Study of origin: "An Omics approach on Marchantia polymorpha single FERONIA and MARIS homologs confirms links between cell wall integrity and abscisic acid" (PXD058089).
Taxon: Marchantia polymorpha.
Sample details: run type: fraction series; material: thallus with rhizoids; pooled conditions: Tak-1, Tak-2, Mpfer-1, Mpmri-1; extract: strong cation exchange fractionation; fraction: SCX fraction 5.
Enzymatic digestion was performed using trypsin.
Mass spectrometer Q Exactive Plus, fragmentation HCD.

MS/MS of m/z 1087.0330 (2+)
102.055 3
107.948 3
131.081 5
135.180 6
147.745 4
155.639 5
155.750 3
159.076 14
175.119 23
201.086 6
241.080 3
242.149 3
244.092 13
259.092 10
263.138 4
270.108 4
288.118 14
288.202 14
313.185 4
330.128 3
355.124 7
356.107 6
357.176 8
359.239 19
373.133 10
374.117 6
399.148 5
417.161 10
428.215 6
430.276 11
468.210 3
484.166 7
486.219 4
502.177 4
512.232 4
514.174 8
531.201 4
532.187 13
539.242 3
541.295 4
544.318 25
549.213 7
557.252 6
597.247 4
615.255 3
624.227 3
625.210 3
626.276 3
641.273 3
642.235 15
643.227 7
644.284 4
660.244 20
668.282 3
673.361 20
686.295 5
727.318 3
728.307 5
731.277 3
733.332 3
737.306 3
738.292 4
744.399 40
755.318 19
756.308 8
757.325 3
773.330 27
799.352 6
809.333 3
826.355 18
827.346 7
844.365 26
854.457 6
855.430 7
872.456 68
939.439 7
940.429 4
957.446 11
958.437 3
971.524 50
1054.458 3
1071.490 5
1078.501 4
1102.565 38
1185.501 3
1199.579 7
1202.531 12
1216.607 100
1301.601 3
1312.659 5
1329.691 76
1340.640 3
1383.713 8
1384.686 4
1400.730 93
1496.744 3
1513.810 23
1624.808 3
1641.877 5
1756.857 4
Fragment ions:
175.119  y1 +R
288.202  y2 +L
359.239  y3 +A
430.276  y4 +A
544.318  y5 +N
673.361  y6 +E
744.399  y7 +A
872.456  y8 +Q
971.524  y9 +V
1102.565  y10 +M
1216.607  y11 +N
1329.691  y12 +L
1400.730  y13 +A
1513.810  y14 +L
1641.877  y15 +Q
159.076  b2 +SA
288.118  b3 +E
417.161  b4 +E
532.187  b5 +D
660.244  b6 +Q
773.330  b7 +L
844.365  b8 +A
957.446  b9 +L
1071.490  b10 +N
1202.531  b11 +M
1301.601  b12 +V
855.430  y8-NH3
1199.579  y11-NH3
1312.659  y12-NH3
1383.713  y13-NH3
270.108  b3-H2O
399.148  b4-H2O
514.174  b5-H2O
642.235  b6-H2O
755.318  b7-H2O
756.308  b7-NH3
826.355  b8-H2O
827.346  b8-NH3
939.439  b9-H2O
940.429  b9-NH3
1054.458  b10-NH3
1185.501  b11-NH3
131.081  a2
201.086  internal AE
241.080  internal EE-H2O
242.149  internal QL
244.092  internal DQ
259.092  internal EE
313.185  internal QLA
330.128  internal AEE
355.124  internal EDQ-H2O
356.107  internal EED-H2O
357.176  internal DQL
373.133  internal EDQ
374.117  internal EED
428.215  internal DQLA
486.219  internal EDQL
502.177  internal EEDQ
102.055  imm. E
Likeliest peptide: SAEEDQLALNMVQAENAALR, probability 0.99
Error: +1.5 ppm
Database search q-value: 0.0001
Precursor neutral mass: 2172.051 Da
Order not fixed by the main ion series: S1-A2